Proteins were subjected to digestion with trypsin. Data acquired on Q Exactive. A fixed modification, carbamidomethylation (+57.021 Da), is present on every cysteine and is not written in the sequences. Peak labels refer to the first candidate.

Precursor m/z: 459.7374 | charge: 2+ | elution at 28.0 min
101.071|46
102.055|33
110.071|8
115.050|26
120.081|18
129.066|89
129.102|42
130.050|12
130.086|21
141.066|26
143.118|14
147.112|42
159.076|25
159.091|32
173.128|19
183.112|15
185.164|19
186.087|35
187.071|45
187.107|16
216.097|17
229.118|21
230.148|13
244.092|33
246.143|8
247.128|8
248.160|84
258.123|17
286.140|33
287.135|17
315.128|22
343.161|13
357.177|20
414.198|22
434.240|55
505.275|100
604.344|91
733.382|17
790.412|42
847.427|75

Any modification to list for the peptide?
No, none to report.

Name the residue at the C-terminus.
Lysine (K).

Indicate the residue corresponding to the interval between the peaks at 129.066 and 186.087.
gap=57.021; residue=glycine (G); residue mass=57.021

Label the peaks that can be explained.
147.112: y1 +K, 248.160: y2 +T, 434.240: y3 +W, 505.275: y4 +A, 604.344: y5 +V, 733.382: y6 +E, 790.412: y7 +G, 847.427: y8 +G, 129.066: b2 +AG, 186.087: b3 +G, 315.128: b4 +E, 414.198: b5 +V, 129.102: y1-H2O, 130.086: y1-NH3, 230.148: y2-H2O, 101.071: a2, 287.135: a4, 115.050: int(GG), 159.076: int(GE-CO), 187.071: int(GE), 229.118: int(EV), 244.092: int(GGE), 258.123: int(AW), 286.140: int(GEV), 343.161: int(GGEV), 357.177: int(GEVA), 102.055: immonium E, 159.091: immonium W

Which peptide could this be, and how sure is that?
- AGGEVAWTK [0.99]

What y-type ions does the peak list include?
y1, y2, y3, y4, y5, y6, y7 and y8.

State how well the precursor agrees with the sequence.
Error in ppm: -0.5 (calculated m/z 459.7376).